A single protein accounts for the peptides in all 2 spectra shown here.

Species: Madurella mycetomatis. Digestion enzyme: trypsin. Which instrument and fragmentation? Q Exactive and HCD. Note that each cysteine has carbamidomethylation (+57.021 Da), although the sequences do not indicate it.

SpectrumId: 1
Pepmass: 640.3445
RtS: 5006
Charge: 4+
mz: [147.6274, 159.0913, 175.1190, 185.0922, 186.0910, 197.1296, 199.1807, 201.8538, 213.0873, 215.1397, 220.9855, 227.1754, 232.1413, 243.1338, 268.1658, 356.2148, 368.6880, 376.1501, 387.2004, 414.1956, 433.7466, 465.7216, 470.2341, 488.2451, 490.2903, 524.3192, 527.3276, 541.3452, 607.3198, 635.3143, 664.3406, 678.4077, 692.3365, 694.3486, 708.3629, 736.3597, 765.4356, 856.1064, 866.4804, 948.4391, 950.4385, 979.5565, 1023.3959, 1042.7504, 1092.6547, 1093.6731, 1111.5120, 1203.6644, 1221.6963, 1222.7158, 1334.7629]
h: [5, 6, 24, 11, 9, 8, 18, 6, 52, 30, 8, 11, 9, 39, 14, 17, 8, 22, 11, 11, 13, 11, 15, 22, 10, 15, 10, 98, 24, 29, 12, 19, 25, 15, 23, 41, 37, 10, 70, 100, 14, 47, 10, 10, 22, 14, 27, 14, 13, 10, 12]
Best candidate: RTETFTPDYILEIITSHPGLVR [confident]
What each peak is:
175.1190 y1
541.3452 y5
678.4077 y6
765.4356 y7
866.4804 y8
433.7466 y8^2
979.5565 y9
490.2903 y9^2
1092.6547 y10
1221.6963 y11
1334.7629 y12
387.2004 b3
488.2451 b4
635.3143 b5
736.3597 b6
368.6880 b6^2
948.4391 b8
1111.5120 b9
524.3192 y5-NH3
1203.6644 y11-H2O
470.2341 b4-H2O
465.7216 b8-H2O^2
607.3198 a5
708.3629 a6
185.0922 internal-PD-CO
197.1296 internal-IT-H2O
199.1807 internal-IL-CO
213.0873 internal-PD
215.1397 internal-IT
227.1754 internal-IL
243.1338 internal-LE
268.1658 internal-PGL
356.2148 internal-ILE
376.1501 internal-PDY

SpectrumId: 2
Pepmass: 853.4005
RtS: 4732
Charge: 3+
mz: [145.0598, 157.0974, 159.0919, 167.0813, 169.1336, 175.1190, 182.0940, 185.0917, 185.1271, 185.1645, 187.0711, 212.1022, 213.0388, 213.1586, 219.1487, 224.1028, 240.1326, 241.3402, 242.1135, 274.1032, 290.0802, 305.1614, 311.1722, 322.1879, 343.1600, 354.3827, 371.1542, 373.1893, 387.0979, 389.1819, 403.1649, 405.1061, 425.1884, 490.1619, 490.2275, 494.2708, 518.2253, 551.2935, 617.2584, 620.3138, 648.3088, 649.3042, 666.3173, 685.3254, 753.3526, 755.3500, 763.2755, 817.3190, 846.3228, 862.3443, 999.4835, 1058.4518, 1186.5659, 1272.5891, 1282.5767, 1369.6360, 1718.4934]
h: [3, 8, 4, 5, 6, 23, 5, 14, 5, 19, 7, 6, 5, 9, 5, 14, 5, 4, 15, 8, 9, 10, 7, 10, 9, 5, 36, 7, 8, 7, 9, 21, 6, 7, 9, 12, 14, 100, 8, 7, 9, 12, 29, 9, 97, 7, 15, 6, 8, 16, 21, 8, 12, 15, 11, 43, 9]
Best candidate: VLCEDMNITLPSGEFVSN[+0.9840]GTAFR [confident]
What each peak is:
175.1190 y1
322.1879 y2
494.2708 y4
551.2935 y5
666.3173 y6
753.3526 y7
999.4835 y9
1272.5891 y12
1369.6360 y13
685.3254 y13^2
213.1586 b2
373.1893 b3
617.2584 b5
862.3443 b7
305.1614 y2-NH3
648.3088 y6-H2O
1058.4518 b9-H2O
185.1645 a2
145.0598 internal-SG
157.0974 internal-PS-CO
167.0813 internal-PS-H2O
185.0917 internal-PS
187.0711 internal-GE
224.1028 internal-PSG-H2O
242.1135 internal-PSG
274.1032 internal-SGE
290.0802 internal-CE
371.1542 internal-PSGE
387.0979 internal-CED-H2O
403.1649 internal-LCE
405.1061 internal-CED
490.1619 internal-EDMN
518.2253 internal-PSGEF

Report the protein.
NAD-specific glutamate dehydrogenase (MMYC01_210667, A0A175VPX0).

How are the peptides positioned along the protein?
RTETFTPDYILEIITSHPGLVR (462-483), VLCEDMNITLPSGEFVSNGTAFR (836-858).

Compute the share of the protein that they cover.
That is 45 of 1100 residues, so 4%.